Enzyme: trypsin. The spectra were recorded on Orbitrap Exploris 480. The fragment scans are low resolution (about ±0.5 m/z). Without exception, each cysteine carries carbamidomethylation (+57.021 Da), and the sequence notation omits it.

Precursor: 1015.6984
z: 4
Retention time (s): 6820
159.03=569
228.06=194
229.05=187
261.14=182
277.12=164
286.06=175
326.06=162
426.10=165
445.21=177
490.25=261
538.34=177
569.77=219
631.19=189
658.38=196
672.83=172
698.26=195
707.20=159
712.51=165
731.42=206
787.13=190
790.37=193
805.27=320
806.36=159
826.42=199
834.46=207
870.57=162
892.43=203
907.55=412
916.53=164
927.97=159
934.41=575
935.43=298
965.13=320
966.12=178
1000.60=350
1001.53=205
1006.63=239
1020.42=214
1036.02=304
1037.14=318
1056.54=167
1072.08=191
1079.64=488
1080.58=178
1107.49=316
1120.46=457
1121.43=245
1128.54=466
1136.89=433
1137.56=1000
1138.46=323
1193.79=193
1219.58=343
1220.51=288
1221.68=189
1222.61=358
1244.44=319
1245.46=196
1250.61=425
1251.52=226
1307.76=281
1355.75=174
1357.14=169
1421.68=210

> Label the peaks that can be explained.
* 261.14 = y2 +NK
* 538.34 = y4 +NY
* 698.26 = y5 +C
* 892.43 = y7 +GH
* 1020.42 = y8 +Q
* 1107.49 = y9 +S
* 1244.44 = y10 +H
* 907.55 = y15++
* 965.13 = y16++ +D
* 1000.60 = y17++ +A
* 1036.02 = y18++ +A
* 1079.64 = y19++ +S
* 1136.89 = y20++ +D
* 1193.79 = y21++ +I
* 1250.61 = y23++ +GG
* 1307.76 = y24++ +N
* 228.06 = b3 +GGL
* 490.25 = b5 +M(+15.99)D
* 805.27 = b8 +PAF
* 934.41 = b9 +E
* 1120.46 = b10 +W
* 1219.58 = b11 +V
* 1355.75 = y25-H2O++
* 658.38 = b7 or y11++
* 790.37 = y13++ or y21-H2O+++
* 159.03 = imm. W
* 806.36 = b8 M+1
* 935.43 = b9 M+1
* 1121.43 = b10 M+1
* 1220.51 = b11 M+1
* 1245.46 = y10 M+1

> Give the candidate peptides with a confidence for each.
* GGLM(+15.99)DPAFEWVINNGGIDSAADYAYTAHSQGHCNYNK	confident, 99%

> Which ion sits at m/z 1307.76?
m/z 1307.76 = y24++; the last 24 residues (NGGIDSAADYAYTAHSQGHCNYNK), charge 2+.

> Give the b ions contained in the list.
b3, b5, b8, b9, b10 and b11.